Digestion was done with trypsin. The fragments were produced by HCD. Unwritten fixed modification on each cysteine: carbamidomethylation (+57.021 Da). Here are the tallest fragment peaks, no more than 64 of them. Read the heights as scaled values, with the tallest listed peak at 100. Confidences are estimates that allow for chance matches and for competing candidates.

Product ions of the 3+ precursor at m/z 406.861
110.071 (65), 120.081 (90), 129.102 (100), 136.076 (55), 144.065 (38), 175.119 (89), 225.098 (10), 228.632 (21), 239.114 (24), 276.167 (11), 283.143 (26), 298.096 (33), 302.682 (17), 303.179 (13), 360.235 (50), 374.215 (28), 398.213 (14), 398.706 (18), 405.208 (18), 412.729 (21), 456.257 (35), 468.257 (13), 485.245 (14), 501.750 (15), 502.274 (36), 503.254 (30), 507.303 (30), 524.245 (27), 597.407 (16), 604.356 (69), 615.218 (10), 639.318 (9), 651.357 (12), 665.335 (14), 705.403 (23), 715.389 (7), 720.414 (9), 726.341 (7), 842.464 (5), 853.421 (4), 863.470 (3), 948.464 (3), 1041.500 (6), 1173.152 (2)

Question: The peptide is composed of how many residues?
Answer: Peptide length = 10 residues.

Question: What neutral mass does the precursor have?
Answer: 1217.561 Da, i.e. (m/z − 1.00728) × 3.

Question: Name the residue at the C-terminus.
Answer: Arginine [R].

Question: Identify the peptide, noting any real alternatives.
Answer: DTCHTPFGKR (0.99)

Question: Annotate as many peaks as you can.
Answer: imm H 110.071, imm F 120.081, y1 175.119, int. HT 239.114, int. CH 298.096, y5^2+ 302.682, y3 360.235, y7-H2O^2+ 412.729, y8^2+ 501.750, y4 507.303, y5 604.356, b5 615.218, y6 705.403, y7 842.464